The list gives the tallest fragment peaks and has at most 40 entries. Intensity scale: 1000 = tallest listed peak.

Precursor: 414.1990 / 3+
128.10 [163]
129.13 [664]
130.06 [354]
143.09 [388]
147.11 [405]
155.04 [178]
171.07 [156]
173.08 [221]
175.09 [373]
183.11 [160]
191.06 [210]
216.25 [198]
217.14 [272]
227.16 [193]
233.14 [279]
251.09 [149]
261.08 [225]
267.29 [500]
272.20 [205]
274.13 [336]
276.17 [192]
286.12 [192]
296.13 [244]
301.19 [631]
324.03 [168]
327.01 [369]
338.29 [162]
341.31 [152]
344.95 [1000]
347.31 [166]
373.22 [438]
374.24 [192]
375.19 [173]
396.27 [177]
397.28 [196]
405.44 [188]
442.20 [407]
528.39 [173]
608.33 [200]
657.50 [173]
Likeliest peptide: VT[+79.9663]DGISKSPEK
ID confidence: more likely than not
Lower-ranked matches: VTDGISKS[+79.9663]PEK [less likely]
The site of the modification is ambiguous.
Neutral mass: 1239.575 Da
Fragment matches for the first candidate:
147.11,y1
276.17,y2
373.22,y3
338.29,y6(2+)
396.27,b3
327.01,b6(2+)
129.13,y1-H2O
183.11,b2-H3PO4

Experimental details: Origin (species): Mus musculus. MS used: Orbitrap Fusion Lumos. Expect fragment mass errors of up to 0.5 m/z.